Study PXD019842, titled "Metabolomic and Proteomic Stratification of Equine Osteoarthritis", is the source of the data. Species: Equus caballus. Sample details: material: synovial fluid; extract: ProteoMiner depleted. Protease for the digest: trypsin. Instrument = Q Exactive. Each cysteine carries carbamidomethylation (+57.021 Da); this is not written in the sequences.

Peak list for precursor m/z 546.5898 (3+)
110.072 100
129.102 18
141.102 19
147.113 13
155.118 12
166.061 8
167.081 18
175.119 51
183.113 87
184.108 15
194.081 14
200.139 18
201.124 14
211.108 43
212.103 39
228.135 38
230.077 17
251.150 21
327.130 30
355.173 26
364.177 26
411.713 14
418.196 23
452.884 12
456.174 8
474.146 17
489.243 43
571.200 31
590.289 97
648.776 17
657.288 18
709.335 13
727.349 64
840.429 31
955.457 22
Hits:
- LNPNDEDIHTANER [99%]
Modified residues: none
Precursor error: +2.1 ppm
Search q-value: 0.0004
Taxon: Equus caballus
Residues the ladder does not order: L1-N2, N4-E6, A11-E13
Peaks accounted for: 110.072: imm H | 175.119: y1 | 184.108: internal NP-CO | 200.139: a2 | 211.108: b2-NH3 | 212.103: internal NP | 228.135: b2 | 230.077: internal ND | 251.150: internal IH | 327.130: internal PND | 355.173: y6-H2O(2+) | 364.177: y6(2+) | 411.713: y7-H2O(2+) | 456.174: internal PNDE | 474.146: internal NDED | 489.243: y4 | 571.200: internal PNDED | 590.289: y5 | 648.776: y11-NH3(2+) | 657.288: y11(2+) | 709.335: y6-H2O | 727.349: y6 | 840.429: y7 | 955.457: y8